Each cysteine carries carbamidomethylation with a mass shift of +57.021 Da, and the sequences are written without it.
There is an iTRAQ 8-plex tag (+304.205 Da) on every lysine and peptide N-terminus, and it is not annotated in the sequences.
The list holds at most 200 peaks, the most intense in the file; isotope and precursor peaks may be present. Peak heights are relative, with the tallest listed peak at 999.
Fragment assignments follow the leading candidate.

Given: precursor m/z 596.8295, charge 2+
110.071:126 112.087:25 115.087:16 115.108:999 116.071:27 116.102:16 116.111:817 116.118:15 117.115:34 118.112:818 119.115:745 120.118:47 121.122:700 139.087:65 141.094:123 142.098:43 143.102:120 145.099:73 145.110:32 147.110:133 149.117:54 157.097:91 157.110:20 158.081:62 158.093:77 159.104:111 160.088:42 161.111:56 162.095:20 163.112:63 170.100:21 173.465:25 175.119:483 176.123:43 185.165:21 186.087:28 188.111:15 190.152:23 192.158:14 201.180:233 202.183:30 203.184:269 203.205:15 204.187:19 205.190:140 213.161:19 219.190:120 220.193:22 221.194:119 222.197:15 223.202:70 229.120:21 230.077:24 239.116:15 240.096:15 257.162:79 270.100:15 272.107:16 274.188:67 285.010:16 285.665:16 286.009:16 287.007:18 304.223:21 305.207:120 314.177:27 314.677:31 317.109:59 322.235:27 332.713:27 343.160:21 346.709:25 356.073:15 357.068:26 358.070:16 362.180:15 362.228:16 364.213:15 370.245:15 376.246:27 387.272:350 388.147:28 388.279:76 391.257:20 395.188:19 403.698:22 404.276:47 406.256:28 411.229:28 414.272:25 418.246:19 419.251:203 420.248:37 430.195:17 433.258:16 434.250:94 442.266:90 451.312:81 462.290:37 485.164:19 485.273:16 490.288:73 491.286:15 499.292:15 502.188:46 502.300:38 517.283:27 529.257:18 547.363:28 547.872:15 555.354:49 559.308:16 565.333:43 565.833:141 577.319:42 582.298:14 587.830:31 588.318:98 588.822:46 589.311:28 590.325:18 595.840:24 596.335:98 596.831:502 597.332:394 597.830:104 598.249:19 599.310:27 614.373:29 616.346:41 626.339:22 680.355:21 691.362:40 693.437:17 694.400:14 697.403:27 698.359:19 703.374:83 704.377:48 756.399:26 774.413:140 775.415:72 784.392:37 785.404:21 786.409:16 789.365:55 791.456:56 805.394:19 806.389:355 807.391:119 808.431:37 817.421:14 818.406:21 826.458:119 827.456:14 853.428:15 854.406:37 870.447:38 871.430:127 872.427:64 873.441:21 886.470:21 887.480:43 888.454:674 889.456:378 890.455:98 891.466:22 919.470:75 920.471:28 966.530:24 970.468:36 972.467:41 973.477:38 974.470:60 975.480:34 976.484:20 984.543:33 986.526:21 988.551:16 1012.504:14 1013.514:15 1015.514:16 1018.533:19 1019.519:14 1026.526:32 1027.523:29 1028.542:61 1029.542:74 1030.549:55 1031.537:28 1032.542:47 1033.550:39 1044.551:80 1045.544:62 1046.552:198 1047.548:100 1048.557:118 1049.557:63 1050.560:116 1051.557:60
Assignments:
- 175.119: y1+
- 274.188: y2+
- 387.272: y3+
- 502.300: y4+
- 616.346: y5+
- 703.374: y6+
- 774.413: y7+
- 419.251: b1+
- 490.288: b2+
- 577.319: b3+
- 691.362: b4+
- 806.389: b5+
- 919.470: b6+
- 1018.533: b7+
- 157.110: y1-H2O+
- 158.093: y1-NH3+
- 257.162: y2-NH3+
- 370.245: y3-NH3+
- 485.273: y4-NH3+
- 599.310: y5-NH3+
- 756.399: y7-H2O+
- 559.308: b3-H2O+
- 789.365: b5-NH3+
- 391.257: a1+
- 462.290: a2+
- 587.830: precursor-H2O++
- 588.318: precursor-NH3++
- 596.831: precursor++
- 317.109: int(SND)
- 343.160: int(NDI)
- 388.147: int(ASND)
- 430.195: int(SNDI)
- 112.087: immonium R-NH3
- 115.108: tag reporter
- 116.102: tag reporter
- 116.111: tag reporter
- 116.118: tag reporter
- 117.115: tag reporter
- 118.112: tag reporter
- 119.115: tag reporter
- 120.118: tag reporter
- 121.122: tag reporter
- 176.123: y1+ iso1
- 388.279: y3+ iso1
- 588.822: precursor-NH3++ iso1
- 597.332: precursor++ iso1
- 597.830: precursor++ iso2
- 704.377: y6+ iso1
- 775.415: y7+ iso1
- 807.391: b5+ iso1
- 920.471: b6+ iso1
Potential peptides:
- NASNDIVR, 99%
Mods: only the fixed ones | Calculated monoisotopic mass: 1191.6515 Da | Intensity explained: 52% | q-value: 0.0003 | Stretches of unproven order: none

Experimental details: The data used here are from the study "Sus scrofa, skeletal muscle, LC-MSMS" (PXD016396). The biological source of the sample is Sus scrofa domesticus. Recorded for this sample: run type: fraction series; strain: Duroc x Landrace x Large White crossbred; material: longissimus dorsi skeletal muscle; multiplexed diets: control (1.31% lysine), lysine deficiency (0.83% lysine), lysine rescue, pooled reference; fraction: 8. The digest was prepared with trypsin. Setup: Orbitrap Fusion, HCD.